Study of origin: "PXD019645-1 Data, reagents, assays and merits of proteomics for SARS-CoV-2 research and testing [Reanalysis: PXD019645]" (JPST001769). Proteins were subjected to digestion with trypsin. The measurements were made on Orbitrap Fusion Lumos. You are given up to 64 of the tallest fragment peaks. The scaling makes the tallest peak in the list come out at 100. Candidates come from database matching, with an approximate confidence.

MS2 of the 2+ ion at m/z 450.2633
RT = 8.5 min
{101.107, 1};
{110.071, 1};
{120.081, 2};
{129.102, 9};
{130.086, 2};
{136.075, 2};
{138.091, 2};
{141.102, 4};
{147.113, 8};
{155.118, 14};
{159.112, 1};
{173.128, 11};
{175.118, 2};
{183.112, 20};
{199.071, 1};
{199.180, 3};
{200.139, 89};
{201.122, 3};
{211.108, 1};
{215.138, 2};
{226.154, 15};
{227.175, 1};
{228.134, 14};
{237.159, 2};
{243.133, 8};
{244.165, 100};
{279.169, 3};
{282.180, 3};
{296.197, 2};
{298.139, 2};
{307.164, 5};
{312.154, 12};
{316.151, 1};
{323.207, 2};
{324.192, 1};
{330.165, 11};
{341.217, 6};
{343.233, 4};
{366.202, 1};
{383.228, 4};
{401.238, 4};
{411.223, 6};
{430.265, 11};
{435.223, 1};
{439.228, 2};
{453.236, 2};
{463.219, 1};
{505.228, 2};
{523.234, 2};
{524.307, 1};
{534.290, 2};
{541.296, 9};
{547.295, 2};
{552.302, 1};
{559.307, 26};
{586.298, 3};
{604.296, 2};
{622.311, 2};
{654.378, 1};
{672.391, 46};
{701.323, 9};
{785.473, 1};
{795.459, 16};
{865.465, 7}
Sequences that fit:
1. NLLDTPVK (prob. 85%)
2. NLLDTVPK (prob. 15%)
Modifications: none | Molecular formula: C40H70N10O13 | Calculated mass: 898.5124 Da | Mass error: -0.4 ppm | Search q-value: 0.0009 | Measured neutral mass: 898.512 Da
Ions assigned under the best match:
ion	m/z
Imm-K	101.107
y1-H2O	129.102
y1-NH3	130.086
y1	147.113
a2	200.139
b2-NH3	211.108
b2	228.134
int LDT-H2O	312.154
b3-H2O	323.207
b3-NH3	324.192
int LDT	330.165
b3	341.217
y3	343.233
y5-H2O	541.296
y5	559.307
y6-H2O	654.378
y6	672.391
y7	785.473